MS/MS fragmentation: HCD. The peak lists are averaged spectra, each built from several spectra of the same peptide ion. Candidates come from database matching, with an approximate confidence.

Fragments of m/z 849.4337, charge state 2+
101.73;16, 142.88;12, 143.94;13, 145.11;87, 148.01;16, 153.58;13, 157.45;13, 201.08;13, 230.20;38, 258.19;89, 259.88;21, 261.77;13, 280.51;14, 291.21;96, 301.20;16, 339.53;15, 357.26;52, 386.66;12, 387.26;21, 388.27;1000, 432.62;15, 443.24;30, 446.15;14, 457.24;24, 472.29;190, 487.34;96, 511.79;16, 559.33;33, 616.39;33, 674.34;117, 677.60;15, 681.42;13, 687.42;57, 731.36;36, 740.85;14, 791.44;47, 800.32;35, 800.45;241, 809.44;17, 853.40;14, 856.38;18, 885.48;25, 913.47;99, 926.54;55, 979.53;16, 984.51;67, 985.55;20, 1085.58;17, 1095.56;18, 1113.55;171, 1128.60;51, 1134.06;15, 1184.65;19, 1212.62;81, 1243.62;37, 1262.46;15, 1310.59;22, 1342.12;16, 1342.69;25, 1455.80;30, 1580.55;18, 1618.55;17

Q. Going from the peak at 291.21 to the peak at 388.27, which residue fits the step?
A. Here the gap is 97.06, a match for proline (P) with its residue mass of 97.05.

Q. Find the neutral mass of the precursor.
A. By the relation M = (m/z − 1.00728) × 2, M is 1696.853 Da.

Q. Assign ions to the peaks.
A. 145.11 (tag ion) | 201.08 (int(AE)) | 230.20 (a1) | 258.19 (b1) | 291.21 (y1) | 357.26 (b2) | 388.27 (y2) | 472.29 (b3) | 487.34 (y3) | 559.33 (b4) | 616.39 (y4) | 674.34 (b5) | 687.42 (y5) | 731.36 (b6) | 800.45 (precursor-H3PO4++) | 913.47 (b8-H3PO4) | 926.54 (y8-H3PO4) | 984.51 (b9-H3PO4) | 1113.55 (b10-H3PO4) | 1128.60 (y10-H3PO4) | 1212.62 (b11-H3PO4) | 1243.62 (y11-H3PO4) | 1310.59 (b11) | 1342.69 (y12-H3PO4)

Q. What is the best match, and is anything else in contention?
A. {"[iTRAQ4plex]-LVDSDGS[Phospho]LAEVPK[iTRAQ4plex]": "very high, 99%"}